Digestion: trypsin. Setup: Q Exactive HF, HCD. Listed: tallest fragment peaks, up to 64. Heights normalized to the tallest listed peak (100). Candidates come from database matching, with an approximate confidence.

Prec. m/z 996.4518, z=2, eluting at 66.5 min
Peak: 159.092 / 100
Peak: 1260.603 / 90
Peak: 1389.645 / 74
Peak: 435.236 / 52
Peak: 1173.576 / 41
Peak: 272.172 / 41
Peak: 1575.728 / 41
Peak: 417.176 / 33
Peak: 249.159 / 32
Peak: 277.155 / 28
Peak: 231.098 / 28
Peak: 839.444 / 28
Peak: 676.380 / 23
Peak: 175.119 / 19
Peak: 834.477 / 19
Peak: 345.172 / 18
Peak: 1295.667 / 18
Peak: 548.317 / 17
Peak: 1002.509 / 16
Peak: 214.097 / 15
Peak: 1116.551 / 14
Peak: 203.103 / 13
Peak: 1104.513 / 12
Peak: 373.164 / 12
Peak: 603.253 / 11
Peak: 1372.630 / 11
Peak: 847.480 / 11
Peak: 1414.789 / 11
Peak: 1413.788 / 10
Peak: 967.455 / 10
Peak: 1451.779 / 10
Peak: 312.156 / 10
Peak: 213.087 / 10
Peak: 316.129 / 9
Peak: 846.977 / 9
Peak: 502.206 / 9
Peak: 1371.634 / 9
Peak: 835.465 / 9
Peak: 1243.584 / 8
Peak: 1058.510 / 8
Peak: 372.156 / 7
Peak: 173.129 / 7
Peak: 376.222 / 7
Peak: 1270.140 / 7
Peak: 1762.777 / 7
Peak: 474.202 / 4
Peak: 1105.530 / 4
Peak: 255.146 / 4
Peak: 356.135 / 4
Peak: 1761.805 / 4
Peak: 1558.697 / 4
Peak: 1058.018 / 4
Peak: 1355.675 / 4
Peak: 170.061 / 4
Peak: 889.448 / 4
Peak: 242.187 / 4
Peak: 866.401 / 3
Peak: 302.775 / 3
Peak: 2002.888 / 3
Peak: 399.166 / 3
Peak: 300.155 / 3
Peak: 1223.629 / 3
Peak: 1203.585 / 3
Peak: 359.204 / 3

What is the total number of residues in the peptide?
15 residues.

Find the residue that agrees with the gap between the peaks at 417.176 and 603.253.
A difference of 186.077 is observed; it matches tryptophan (W), residue mass 186.079.

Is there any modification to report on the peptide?
No reportable modification.

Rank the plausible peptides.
{"TEWWESGNYYQIYPR": "99%"}

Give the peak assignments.
m/z 175.119: y1
m/z 272.172: y2
m/z 435.236: y3
m/z 548.317: y4
m/z 676.380: y5
m/z 839.444: y6
m/z 1002.509: y7
m/z 1116.551: y8
m/z 1173.576: y9
m/z 1260.603: y10
m/z 1389.645: y11
m/z 1575.728: y12
m/z 1761.805: y13
m/z 231.098: b2
m/z 417.176: b3
m/z 603.253: b4
m/z 255.146: y2-NH3
m/z 1243.584: y10-NH3
m/z 1371.634: y11-H2O
m/z 1372.630: y11-NH3
m/z 1558.697: y12-NH3
m/z 213.087: b2-H2O
m/z 399.166: b3-H2O
m/z 203.103: a2
m/z 249.159: int(IY-CO)
m/z 277.155: int(IY)
m/z 316.129: int(EW)
m/z 345.172: int(WW-CO)
m/z 373.164: int(WW)
m/z 502.206: int(EWW)
m/z 159.092: W immonium